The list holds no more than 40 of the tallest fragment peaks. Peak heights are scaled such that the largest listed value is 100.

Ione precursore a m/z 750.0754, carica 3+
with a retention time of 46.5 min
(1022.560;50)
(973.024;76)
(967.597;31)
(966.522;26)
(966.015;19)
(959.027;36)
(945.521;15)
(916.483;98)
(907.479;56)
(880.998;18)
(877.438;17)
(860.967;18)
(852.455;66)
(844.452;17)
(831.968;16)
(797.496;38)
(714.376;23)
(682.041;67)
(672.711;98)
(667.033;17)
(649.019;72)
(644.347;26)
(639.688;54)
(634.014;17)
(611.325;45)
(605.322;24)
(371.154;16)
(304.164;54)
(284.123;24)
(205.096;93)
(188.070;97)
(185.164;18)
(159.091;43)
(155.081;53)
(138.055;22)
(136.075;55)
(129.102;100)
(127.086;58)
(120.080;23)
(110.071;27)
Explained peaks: 127.086 (a2), 136.075 (imm. Y), 155.081 (b2), 159.091 (imm. W), 205.096 (y1), 284.123 (b3), 304.164 (y2), 371.154 (b4), 714.376 (b7), 831.968 (y14++), 852.455 (b16++), 877.438 (b8), 907.479 (b17-H2O++), 916.483 (b17++), 973.024 (b18++), 1022.560 (b19++)
Peptide call: GPESSKKYAEAVTRAKQIVW (prob. 99%)
Formula: C101H162N28O30; Bonds covered: 10 of 19; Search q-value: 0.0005; Source protein: Phosphoglycerate kinase 1 (PGK1, P00558); Species: Homo sapiens; Measured neutral mass: 2247.204 Da

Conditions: Species sampled: Homo sapiens. The peptides were measured without protease digestion. Note that the data were acquired on LTQ Orbitrap with HCD fragmentation.